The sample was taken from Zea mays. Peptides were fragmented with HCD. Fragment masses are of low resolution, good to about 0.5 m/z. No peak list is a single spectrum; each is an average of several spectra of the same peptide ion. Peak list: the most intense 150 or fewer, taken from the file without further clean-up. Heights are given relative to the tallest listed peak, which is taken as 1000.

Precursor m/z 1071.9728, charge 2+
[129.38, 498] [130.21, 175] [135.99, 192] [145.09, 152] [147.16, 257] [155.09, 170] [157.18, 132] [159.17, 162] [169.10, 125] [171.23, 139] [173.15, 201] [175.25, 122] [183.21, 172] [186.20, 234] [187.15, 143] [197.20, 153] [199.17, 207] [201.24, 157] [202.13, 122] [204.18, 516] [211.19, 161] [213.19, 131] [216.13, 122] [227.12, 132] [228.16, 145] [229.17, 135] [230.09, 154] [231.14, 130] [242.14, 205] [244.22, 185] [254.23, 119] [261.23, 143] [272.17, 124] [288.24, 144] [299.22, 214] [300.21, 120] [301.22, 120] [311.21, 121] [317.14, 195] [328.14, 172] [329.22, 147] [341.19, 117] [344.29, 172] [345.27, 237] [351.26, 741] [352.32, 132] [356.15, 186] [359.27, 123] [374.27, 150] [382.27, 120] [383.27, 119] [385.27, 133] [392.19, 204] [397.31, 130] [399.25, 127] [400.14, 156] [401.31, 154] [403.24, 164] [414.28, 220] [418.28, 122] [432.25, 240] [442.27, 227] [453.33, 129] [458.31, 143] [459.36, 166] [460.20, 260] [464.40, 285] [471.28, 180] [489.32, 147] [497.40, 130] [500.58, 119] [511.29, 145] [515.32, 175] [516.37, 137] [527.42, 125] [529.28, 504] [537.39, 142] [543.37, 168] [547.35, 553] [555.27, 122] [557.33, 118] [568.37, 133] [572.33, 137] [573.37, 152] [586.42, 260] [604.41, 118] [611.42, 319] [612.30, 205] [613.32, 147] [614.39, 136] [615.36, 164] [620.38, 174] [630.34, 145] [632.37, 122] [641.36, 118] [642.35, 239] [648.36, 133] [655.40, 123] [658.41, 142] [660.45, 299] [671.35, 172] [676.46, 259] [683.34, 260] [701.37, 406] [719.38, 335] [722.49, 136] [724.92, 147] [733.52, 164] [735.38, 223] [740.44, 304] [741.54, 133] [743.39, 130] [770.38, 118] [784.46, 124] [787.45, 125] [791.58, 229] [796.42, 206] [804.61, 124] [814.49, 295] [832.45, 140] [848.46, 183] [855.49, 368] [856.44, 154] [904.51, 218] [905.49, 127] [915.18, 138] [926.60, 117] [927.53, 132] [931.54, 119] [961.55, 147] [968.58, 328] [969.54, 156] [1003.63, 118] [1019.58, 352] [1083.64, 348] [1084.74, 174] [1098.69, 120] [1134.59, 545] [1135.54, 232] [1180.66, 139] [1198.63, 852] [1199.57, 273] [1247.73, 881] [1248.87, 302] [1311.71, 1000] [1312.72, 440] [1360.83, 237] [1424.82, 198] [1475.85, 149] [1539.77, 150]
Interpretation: ATSGGDDDILDDLDEM[Oxidation]IFGK
Match probability: 99%
Alternative assignments: -
PTMs: oxidation on M16
Monoisotopic mass: 2141.9311 Da
Explained intensity: 35%
Cleavages seen: 17 of 19
Residues whose order the peaks leave open: A1-T2, S3-G4
Interpreted peaks:
147.16  y1
155.09  b2-H2O
173.15  b2
186.20  y2-H2O
204.18  y2
242.14  b3-H2O
299.22  b4-H2O
317.14  b4
351.26  y3
352.32  y3 M+1
356.15  b5-H2O
374.27  b5
464.40  y4
471.28  b6-H2O
489.32  b6
604.41  b7
611.42  y5
701.37  b8-H2O
719.38  b8
722.49  y6-H2O
740.44  y6
741.54  y6 M+1
814.49  b9-H2O
832.45  b9
855.49  y7
856.44  y7 M+1
927.53  b10-H2O
968.58  y8
969.54  y8 M+1
1083.64  y9
1084.74  y9 M+1
1180.66  y10-H2O
1198.63  y10
1199.57  y10 M+1
1311.71  y11
1312.72  y11 M+1
1424.82  y12
1539.77  y13